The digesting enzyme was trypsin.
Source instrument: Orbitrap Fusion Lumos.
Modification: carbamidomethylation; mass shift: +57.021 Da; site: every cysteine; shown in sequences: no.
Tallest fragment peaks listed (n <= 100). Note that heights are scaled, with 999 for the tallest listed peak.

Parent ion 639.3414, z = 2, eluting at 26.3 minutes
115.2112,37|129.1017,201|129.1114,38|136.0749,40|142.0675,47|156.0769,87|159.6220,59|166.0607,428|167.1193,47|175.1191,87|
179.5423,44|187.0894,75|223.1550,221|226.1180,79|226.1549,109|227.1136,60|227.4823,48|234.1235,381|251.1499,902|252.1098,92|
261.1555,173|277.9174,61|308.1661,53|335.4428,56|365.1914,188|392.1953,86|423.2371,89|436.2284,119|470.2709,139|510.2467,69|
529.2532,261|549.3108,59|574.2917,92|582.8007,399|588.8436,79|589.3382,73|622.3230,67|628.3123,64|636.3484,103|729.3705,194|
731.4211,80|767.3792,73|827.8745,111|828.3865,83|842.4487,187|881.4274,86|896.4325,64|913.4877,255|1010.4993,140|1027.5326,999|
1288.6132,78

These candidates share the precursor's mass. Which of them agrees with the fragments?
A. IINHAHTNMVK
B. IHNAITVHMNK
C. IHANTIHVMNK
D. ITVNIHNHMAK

Answer: B
How many b and y ions match? 4 for A, 13 for B, 8 for C and 1 for D.

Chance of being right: 99%
Assigned peaks: y9 at 1027.5326, b2 at 251.1499, y10²⁺ at 582.8007, y4 at 529.2532, y8 at 913.4877, a2 at 223.1550, y1-H2O at 129.1017, y6 at 729.3705, b3 at 365.1914, y7 at 842.4487, y2 at 261.1555, y9-NH3 at 1010.4993, b4 at 436.2284, internal HN at 252.1098, y10-NH3²⁺ at 574.2917, y3 at 392.1953, b7-H2O at 731.4211, y5 at 628.3123, b5 at 549.3108